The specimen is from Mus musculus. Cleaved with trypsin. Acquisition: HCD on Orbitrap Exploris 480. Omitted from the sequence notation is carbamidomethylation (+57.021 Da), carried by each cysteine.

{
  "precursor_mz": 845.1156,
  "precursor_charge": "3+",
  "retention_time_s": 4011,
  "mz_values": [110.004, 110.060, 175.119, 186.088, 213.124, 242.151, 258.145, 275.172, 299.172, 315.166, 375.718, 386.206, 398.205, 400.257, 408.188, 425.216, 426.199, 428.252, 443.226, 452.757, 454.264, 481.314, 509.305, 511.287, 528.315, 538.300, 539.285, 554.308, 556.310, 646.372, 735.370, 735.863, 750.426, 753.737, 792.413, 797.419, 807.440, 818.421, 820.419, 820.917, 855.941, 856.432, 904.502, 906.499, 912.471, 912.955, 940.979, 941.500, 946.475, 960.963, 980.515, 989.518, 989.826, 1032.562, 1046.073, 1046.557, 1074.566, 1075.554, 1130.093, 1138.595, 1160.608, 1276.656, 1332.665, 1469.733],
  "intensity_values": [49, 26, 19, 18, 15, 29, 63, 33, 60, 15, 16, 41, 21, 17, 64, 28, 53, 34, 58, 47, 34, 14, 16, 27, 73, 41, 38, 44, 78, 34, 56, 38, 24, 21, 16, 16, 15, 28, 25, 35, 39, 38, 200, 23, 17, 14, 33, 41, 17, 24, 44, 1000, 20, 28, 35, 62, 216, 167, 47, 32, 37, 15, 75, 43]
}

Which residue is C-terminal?
Arginine, symbol R.

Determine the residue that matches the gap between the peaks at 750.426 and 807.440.
Measured gap 57.014 versus residue mass 57.021: a match to glycine (G).

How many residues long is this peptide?
It contains 28 residues.

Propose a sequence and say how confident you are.
#1 SGLQGLPGLAGLHGDQGAPGPVGPAGPR - 99%

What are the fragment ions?
| m/z | ion |
|---|---|
| 175.119 | y1+ |
| 186.088 | int. QG |
| 242.151 | int. LQ |
| 258.145 | b3+ |
| 299.172 | int. GLQ |
| 375.718 | y8++ |
| 386.206 | b4+ |
| 425.216 | b5-H2O+ |
| 426.199 | b5-NH3+ |
| 443.226 | b5+ |
| 452.757 | y10++ |
| 528.315 | a6+ |
| 538.300 | b6-H2O+ |
| 539.285 | b6-NH3+ |
| 554.308 | y6+ |
| 556.310 | b6+ |
| 735.370 | y16++ |
| 750.426 | y8+ |
| 807.440 | y9+ |
| 820.419 | y18++ |
| 820.917 | y18++ isotope |
| 855.941 | y19++ |
| 904.502 | y10+ |
| 912.471 | y20++ |
| 940.979 | b21++ |
| 980.515 | y22-H2O++ |
| 989.518 | y22++ |
| 1032.562 | y12+ |
| 1046.073 | y23++ |
| 1074.566 | y24++ |
| 1130.093 | y25-NH3++ |
| 1138.595 | y25++ |
| 1160.608 | y13+ |
| 1332.665 | y15+ |
| 1469.733 | y16+ |